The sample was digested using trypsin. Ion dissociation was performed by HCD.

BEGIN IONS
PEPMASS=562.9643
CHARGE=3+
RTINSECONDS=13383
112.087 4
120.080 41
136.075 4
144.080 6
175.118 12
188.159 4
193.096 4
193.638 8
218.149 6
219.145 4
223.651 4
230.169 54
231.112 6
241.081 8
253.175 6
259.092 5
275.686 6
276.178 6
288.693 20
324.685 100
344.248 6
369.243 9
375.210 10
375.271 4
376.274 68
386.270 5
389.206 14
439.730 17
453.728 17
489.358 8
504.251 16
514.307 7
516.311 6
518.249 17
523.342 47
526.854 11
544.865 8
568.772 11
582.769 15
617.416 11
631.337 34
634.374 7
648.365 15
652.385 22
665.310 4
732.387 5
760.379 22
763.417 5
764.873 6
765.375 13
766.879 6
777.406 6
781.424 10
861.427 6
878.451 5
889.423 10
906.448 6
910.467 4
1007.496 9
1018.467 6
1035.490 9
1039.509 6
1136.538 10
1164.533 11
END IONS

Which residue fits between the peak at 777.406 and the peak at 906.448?
The spacing comes out at 129.042. That corresponds to glutamate (E), residue mass 129.043.

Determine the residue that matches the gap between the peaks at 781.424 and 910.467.
For a gap of 129.043, the match is glutamate (E), with residue mass 129.043.

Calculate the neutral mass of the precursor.
The neutral mass is 1685.871 Da, from (m/z − 1.00728) × 3.

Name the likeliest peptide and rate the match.
1) (tmt)-RFDEEEEFK(tmt)	0.99

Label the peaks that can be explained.
376.274 (y1), 523.342 (y2), 652.385 (y3), 781.424 (y4), 910.467 (y5), 1039.509 (y6), 386.270 (b1), 193.638 (b1(2+)), 648.365 (b3), 324.685 (b3(2+)), 777.406 (b4), 389.206 (b4(2+)), 906.448 (b5), 453.728 (b5(2+)), 1035.490 (b6), 518.249 (b6(2+)), 1164.533 (b7), 582.769 (b7(2+)), 634.374 (y3-H2O), 763.417 (y4-H2O), 568.772 (y7-H2O(2+)), 516.311 (b2-NH3), 631.337 (b3-NH3), 760.379 (b4-NH3), 889.423 (b5-NH3), 1018.467 (b6-NH3), 878.451 (a5), 1007.496 (a6), 1136.538 (a7), 241.081 (internal EE-H2O), 259.092 (internal EE), 112.087 (imm(R-NH3)), 120.080 (imm(F)), 230.169 (cleaved tag)

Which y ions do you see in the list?
y1, y2, y3, y4, y5 and y6.

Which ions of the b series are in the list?
b1, b3, b4, b5, b6 and b7.

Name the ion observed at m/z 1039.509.
Assignment for m/z 1039.509: y6, i.e. the last 6 residues (EEEEFK), charge 1+.

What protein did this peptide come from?
arginine--tRNA ligase (CHLRE_03g143887v5, A0A2K3DV46), residues 222 to 230.